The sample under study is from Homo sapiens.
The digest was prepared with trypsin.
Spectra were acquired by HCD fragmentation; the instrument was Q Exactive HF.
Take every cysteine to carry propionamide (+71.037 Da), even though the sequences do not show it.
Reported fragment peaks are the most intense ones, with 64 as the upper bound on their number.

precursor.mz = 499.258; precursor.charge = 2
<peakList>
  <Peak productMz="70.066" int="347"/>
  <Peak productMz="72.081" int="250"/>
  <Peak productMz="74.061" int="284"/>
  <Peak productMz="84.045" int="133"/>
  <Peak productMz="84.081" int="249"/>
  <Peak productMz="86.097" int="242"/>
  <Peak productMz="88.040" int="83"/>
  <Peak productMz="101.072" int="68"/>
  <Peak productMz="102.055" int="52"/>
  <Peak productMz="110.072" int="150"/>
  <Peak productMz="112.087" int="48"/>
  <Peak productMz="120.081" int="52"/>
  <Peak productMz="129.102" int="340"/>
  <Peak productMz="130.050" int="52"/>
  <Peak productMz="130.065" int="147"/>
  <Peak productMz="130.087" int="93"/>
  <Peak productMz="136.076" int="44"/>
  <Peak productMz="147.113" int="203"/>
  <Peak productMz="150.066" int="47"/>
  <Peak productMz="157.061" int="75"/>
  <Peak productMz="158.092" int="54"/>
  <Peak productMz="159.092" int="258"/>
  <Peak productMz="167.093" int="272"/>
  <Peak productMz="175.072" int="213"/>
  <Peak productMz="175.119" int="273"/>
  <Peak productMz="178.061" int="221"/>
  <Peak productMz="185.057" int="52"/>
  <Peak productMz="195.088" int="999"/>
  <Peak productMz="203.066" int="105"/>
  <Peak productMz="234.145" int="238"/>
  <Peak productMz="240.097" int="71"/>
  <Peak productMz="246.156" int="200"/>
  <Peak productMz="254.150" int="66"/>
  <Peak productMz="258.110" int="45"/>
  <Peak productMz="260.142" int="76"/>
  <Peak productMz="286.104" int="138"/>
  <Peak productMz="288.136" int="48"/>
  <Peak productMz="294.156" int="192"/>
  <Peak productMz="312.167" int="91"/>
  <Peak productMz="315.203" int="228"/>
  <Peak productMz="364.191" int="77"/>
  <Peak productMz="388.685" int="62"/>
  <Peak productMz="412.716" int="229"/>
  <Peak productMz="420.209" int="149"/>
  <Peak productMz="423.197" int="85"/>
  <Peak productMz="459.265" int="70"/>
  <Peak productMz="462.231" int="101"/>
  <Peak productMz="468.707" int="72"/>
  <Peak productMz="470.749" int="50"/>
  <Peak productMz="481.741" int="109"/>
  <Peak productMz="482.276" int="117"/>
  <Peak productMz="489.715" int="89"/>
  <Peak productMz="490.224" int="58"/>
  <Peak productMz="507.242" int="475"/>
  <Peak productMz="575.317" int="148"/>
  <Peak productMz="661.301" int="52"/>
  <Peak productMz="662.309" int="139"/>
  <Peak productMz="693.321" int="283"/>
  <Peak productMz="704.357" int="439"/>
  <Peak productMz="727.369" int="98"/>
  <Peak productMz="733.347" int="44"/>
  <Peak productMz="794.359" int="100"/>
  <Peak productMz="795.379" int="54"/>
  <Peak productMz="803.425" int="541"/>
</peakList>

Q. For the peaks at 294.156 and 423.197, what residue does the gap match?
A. Gap 129.041: glutamate (E), residue mass 129.043.

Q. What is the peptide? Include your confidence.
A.
1) GHVELSEAR - 99%

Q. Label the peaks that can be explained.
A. V immonium at 72.08; E-H2O immonium at 84.05; L/I immonium at 86.10; E immonium at 102.06; H immonium at 110.07; R-NH3 immonium at 112.09; y1-NH3 at 158.09; a2 at 167.09; y1 at 175.12; b2 at 195.09; y2 at 246.16; b3 at 294.16; b4 at 423.20; y4 at 462.23; y8 2+ at 470.75; y5 at 575.32; y6 at 704.36; y7 at 803.43